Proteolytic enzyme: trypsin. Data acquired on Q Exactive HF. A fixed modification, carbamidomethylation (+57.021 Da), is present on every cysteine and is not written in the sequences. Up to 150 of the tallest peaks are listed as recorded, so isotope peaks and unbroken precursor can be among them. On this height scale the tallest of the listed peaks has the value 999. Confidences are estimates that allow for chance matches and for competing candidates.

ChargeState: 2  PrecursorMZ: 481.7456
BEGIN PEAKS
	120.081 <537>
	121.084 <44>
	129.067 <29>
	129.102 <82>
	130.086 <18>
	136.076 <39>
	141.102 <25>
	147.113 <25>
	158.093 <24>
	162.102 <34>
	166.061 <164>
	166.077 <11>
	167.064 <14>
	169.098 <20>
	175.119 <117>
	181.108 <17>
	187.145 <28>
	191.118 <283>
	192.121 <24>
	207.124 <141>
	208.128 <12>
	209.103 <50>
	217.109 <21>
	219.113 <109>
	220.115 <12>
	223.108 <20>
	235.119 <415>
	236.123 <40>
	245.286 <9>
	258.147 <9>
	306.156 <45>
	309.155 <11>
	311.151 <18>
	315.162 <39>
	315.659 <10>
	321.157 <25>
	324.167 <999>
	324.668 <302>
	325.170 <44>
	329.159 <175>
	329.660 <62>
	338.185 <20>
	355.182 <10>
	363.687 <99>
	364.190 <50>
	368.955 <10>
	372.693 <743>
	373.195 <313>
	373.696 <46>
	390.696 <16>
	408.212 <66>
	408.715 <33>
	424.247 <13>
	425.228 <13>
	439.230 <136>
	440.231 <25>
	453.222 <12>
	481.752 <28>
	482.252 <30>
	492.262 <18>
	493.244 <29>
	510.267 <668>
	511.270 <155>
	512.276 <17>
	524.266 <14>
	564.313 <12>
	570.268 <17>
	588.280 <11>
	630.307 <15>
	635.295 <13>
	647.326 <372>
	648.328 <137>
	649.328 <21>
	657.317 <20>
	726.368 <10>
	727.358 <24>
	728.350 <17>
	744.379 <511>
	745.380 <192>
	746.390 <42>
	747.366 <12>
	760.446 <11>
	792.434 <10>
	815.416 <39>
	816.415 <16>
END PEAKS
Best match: FAPHTAYR
Assignment confidence: 0.90
Also possible: FAPHATYR (0.10)
These differ by one swap of neighbours.
Modified residues: none
Molecular formula: C45H63N13O11
Theoretical neutral mass: 961.4770 Da
Precursor error: -0.4 ppm
Neutral mass: 961.477 Da
Specificity: one end was not made by the enzyme
Stretches of unproven order: T5-A6
Peak assignments, taking the likeliest candidate: imm. F = 120.08 | imm. F iso1 = 121.08 | imm. Y = 136.08 | int. AP-28 = 141.10 | y1-17 = 158.09 | int. AP = 169.10 | y1 = 175.12 | a2 = 191.12 | a2 iso1 = 192.12 | int. PH-28 = 207.12 | int. PH-28 iso1 = 208.13 | b2 = 219.11 | b2 iso1 = 220.12 | int. PH = 235.12 | int. PH iso1 = 236.12 | int. APH = 306.16 | y5-18^2 = 315.16 | y2-17 = 321.16 | y5^2 = 324.17 | y5^2 iso1 = 324.67 | y5^2 iso2 = 325.17 | y2 = 338.19 | y6-18^2 = 363.69 | y6-18^2 iso1 = 364.19 | y6^2 = 372.69 | y6^2 iso1 = 373.20 | y6^2 iso2 = 373.70 | y7^2 = 408.21 | y7^2 iso1 = 408.72 | a4 = 425.23 | b4 = 453.22 | y4-18 = 492.26 | y4-17 = 493.24 | y4 = 510.27 | y4 iso1 = 511.27 | y4 iso2 = 512.28 | int. PHTAY = 570.27 | y5 = 647.33 | y5 iso1 = 648.33 | y5 iso2 = 649.33 | y6-18 = 726.37 | y6-17 = 727.36 | y6 = 744.38 | y6 iso1 = 745.38 | y6 iso2 = 746.39 | y7 = 815.42 | y7 iso1 = 816.42